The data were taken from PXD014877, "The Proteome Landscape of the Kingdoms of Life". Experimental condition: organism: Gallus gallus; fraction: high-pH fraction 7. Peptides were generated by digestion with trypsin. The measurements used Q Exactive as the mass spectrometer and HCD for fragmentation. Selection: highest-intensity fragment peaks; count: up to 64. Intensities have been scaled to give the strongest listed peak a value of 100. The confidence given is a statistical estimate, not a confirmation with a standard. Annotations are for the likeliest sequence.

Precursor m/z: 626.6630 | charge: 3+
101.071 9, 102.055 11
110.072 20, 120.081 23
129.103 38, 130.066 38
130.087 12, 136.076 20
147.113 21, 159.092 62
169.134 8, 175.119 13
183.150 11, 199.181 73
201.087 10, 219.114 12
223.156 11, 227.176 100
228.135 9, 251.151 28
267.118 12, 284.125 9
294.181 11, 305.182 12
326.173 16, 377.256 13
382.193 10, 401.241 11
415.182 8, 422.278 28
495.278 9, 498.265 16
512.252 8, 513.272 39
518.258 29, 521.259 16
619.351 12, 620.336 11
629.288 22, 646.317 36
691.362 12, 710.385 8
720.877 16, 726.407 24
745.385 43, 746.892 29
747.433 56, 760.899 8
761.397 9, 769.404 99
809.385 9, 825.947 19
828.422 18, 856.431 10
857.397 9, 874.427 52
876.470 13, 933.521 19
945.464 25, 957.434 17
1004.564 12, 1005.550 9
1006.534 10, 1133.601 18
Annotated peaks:
- 147.113: y1 +K
- 518.258: y4 +NQE
- 646.317: y5 +Q
- 745.385: y6 +V
- 874.427: y7 +E
- 945.464: y8 +A
- 422.278: b4
- 933.521: b8
- 1004.564: b9 +A
- 1133.601: b10 +E
- 129.103: y1-H2O
- 130.087: y1-NH3
- 629.288: y5-NH3
- 857.397: y7-NH3
- 294.181: internal PPV
- 326.173: internal PLD
- 512.252: internal PLDW
- 101.071: Q immonium
- 102.055: E immonium
- 159.092: W immonium
First choice: KPPVPLDWAEVQNQEK, 0.99
Precursor error: -0.6 ppm
Backbone bonds with an ion: 7 of 15
Residues the ladder does not order: K1-V4, P5-W8, N13-E15